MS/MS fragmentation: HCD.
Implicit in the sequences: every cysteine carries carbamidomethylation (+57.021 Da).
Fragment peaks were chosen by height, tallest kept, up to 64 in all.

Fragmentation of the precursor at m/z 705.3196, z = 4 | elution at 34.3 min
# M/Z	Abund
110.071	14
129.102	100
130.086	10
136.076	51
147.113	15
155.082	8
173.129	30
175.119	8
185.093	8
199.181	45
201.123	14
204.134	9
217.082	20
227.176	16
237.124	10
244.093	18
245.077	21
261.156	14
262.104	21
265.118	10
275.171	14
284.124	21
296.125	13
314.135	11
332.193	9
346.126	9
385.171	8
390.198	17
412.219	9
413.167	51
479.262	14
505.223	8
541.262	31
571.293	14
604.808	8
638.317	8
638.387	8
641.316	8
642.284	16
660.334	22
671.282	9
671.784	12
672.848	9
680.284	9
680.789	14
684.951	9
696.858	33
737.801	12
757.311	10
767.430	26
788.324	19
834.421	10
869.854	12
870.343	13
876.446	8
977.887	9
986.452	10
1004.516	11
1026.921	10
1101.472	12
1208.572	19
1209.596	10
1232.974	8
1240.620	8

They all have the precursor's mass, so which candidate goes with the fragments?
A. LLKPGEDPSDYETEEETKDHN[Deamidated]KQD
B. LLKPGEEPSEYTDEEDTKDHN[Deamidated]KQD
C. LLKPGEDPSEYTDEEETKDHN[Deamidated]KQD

B, that is, LLKPGEEPSEYTDEEDTKDHN[Deamidated]KQD. Matched ions (b and y): 8 for A, 15 for B and 8 for C.

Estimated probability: 0.99
Annotation: 262.104 [y2+], 390.198 [y3+], 505.223 [y4+], 642.284 [y5+], 757.311 [y6+], 986.452 [y8+], 1101.472 [y9+], 680.284 [y11++], 737.801 [y12++], 788.324 [y13++], 869.854 [y14++], 977.887 [y16++], 227.176 [b2+], 638.387 [b6+], 767.430 [b7+], 244.093 [y2-H2O+], 245.077 [y2-NH3+], 671.282 [y11-H2O++], 199.181 [a2+], 284.124 [int PGE], 296.125 [int EPS-H2O], 314.135 [int EPS], 346.126 [int TDE], 412.219 [int KPGE], 413.167 [int PGEE], 110.071 [Imm-H], 136.076 [Imm-Y], 671.784 [y11-H2O++ 13C], 680.789 [y11++ 13C]